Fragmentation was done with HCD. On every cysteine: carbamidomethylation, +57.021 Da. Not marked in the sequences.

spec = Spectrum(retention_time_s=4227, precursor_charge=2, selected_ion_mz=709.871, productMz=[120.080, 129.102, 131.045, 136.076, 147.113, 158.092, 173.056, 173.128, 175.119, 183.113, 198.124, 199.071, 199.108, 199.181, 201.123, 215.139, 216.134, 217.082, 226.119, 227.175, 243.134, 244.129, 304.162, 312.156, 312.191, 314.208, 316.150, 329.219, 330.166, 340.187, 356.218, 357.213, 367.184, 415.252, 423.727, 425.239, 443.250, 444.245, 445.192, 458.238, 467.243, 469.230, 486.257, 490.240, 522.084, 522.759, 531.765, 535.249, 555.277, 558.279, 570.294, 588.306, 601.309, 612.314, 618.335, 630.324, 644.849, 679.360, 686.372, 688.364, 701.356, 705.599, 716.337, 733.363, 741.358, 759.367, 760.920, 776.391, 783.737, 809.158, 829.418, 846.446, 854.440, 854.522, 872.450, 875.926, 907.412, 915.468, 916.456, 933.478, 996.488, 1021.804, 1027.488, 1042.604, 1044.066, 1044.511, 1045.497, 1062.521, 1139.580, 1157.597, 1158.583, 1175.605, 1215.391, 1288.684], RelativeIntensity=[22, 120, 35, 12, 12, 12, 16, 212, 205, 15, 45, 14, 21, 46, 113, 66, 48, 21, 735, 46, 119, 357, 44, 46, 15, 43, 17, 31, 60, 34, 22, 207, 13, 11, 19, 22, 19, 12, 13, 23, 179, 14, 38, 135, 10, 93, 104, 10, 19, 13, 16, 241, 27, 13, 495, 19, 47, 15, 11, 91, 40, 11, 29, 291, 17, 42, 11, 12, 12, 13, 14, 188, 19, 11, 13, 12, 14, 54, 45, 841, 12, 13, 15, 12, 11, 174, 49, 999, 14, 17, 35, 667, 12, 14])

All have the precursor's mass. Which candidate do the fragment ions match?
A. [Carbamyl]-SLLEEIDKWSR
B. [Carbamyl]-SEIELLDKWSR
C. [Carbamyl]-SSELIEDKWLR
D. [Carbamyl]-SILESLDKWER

The answer is D.

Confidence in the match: 0.99
Matched peaks: 131.045: b1, 158.092: y1-NH3, 173.128: internal-SL-CO, 175.119: y1, 183.113: internal-SL-H2O, 199.071: internal-ES-H2O, 199.181: internal-IL-CO, 201.123: internal-SL, 215.139: internal-LE-CO, 216.134: a2, 217.082: internal-ES, 226.119: b2-H2O, 227.175: internal-IL, 243.134: internal-LE, 244.129: b2, 304.162: y2, 312.156: internal-LES-H2O, 316.150: internal-SLD, 329.219: a3, 330.166: internal-LES, 356.218: internal-ILE, 357.213: b3, 367.184: y5^2, 423.727: y6^2, 443.250: internal-ILES, 444.245: internal-SLDK, 445.192: internal-ESLD, 458.238: y7-H2O^2, 467.243: y7^2, 486.257: b4, 490.240: y3, 522.759: y8-H2O^2, 531.765: y8^2, 555.277: b5-H2O, 588.306: y9^2, 601.309: y4-NH3, 618.335: y4, 644.849: y10^2, 686.372: b6, 701.356: parent-NH3^2, 716.337: y5-NH3, 733.363: y5, 829.418: y6-NH3, 846.446: y6, 915.468: y7-H2O, 916.456: y7-NH3, 933.478: y7, 1044.511: y8-H2O, 1045.497: y8-NH3, 1062.521: y8, 1157.597: y9-H2O, 1158.583: y9-NH3, 1175.605: y9, 1288.684: y10